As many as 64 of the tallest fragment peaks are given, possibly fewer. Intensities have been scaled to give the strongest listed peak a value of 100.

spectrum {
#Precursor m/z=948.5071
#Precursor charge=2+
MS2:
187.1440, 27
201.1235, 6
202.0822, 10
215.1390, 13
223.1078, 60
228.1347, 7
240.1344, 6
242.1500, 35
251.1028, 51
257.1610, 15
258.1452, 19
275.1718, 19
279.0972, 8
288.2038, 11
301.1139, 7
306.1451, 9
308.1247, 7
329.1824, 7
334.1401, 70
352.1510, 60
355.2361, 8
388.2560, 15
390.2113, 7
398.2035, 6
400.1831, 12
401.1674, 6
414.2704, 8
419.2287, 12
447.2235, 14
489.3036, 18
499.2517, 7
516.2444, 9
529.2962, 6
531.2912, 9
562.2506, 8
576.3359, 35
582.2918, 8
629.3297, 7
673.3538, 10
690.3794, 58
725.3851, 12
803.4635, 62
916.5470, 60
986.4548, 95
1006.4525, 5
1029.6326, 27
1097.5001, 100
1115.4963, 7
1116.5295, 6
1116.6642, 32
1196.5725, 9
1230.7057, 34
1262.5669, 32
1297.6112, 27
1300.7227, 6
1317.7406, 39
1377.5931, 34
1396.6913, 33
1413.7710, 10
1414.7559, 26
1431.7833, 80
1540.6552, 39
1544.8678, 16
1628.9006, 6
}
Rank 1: SYTINSNSLLLNSTLQK
Assignment confidence: 0.99
Modifications: none
Molecular formula: C82H138N22O29
Calculated monoisotopic mass: 1895.0000 Da
Error: -0.2 ppm
Bond coverage: 14 of 16
Organism: Saccharomyces cerevisiae
Neutral mass: 1895.000 Da
Ions assigned: 187.1440 -> internal TI-CO; 201.1235 -> internal SL; 202.0822 -> internal NS; 215.1390 -> internal TI; 223.1078 -> a2; 228.1347 -> internal IN; 242.1500 -> internal LQ; 251.1028 -> b2; 257.1610 -> y2-H2O; 258.1452 -> y2-NH3; 275.1718 -> y2; 329.1824 -> internal TIN; 334.1401 -> b3-H2O; 352.1510 -> b3; 388.2560 -> y3; 447.2235 -> b4-H2O; 489.3036 -> y4; 562.2506 -> b5-NH3; 576.3359 -> y5; 673.3538 -> y6-NH3; 690.3794 -> y6; 803.4635 -> y7; 916.5470 -> y8; 1029.6326 -> y9; 1116.6642 -> y10; 1230.7057 -> y11; 1300.7227 -> y12-NH3; 1317.7406 -> y12; 1413.7710 -> y13-H2O; 1414.7559 -> y13-NH3; 1431.7833 -> y13; 1544.8678 -> y14; 1628.9006 -> y15-NH3

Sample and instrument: The sample was obtained from Saccharomyces cerevisiae. Sample details: material: affinity pull-down eluate. The digest was prepared with trypsin. Which instrument? Orbitrap Fusion Lumos. Fragment m/z values are singly charged equivalents where a charge could be assigned, and as recorded otherwise.